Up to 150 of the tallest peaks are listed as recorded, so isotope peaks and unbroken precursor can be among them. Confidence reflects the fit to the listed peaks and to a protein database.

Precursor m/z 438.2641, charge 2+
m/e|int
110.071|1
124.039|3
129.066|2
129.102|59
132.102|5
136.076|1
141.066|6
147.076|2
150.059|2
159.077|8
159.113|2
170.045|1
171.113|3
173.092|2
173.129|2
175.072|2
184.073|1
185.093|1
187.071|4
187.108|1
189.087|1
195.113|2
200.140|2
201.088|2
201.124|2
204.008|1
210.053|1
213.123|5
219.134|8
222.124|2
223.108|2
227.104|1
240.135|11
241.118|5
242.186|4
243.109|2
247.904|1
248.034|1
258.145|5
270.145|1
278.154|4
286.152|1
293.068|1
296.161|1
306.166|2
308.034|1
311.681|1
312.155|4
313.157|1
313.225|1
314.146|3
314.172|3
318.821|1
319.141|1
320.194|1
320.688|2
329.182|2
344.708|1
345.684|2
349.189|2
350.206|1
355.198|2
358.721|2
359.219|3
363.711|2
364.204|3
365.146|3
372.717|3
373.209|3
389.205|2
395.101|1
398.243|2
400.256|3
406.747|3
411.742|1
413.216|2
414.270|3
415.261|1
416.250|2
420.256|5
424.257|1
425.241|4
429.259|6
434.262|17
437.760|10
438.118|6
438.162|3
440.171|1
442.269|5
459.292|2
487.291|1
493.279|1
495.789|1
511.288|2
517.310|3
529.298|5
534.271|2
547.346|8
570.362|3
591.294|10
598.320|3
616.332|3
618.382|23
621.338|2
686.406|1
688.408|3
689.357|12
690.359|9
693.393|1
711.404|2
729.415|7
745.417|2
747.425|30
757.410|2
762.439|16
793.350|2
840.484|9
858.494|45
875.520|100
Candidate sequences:
1. KEAIKSSL (very high)
Formula: C38H70N10O13; Theoretical neutral mass: 874.5124 Da; Precursor mass error: +1.4 ppm; Intensity explained: 45%; Species: Homo sapiens; Measured neutral mass: 874.514 Da; Stretches of unproven order: none
Assigned peaks:
  132.102 y1
  201.124 y2-H2O
  213.123 b4-NH3++
  219.134 y2
  240.135 b2-H2O
  241.118 b2-NH3
  258.145 b2
  296.161 int(EAI-H2O)
  306.166 y3
  312.155 b3-NH3
  313.157 b3-NH3 iso1
  313.225 int(AIK)
  314.172 int(EAI)
  320.194 b6-H2O++
  320.688 b6-NH3++
  329.182 b3
  363.711 b7-H2O++
  364.204 b7-NH3++
  372.717 b7++
  400.256 int(AIKS)
  414.270 a4
  416.250 y4-H2O
  424.257 b4-H2O
  425.241 b4-NH3
  429.259 precursor-H2O++
  434.262 y4
  442.269 b4
  547.346 y5
  570.362 b5
  618.382 y6
  729.415 y7-H2O
  747.425 y7
  875.520 precursor
Probable co-eluting peptide: GEVGNAAKM/2 at m/z 438.72, with y1 150.059, b2 187.071, y2 278.154, y3 349.189, y5 534.271, y6 591.294, y7 690.359

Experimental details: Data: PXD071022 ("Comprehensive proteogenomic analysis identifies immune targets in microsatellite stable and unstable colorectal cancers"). The sample was taken from Homo sapiens. Recorded for this sample: material: primary tumor tissue (large intestine); clinical group: colorectal adenocarcinoma; extract: HLA class I peptides (W6/32 immunoprecipitation). Protease digestion: not performed. Which instrument? Orbitrap Ascend.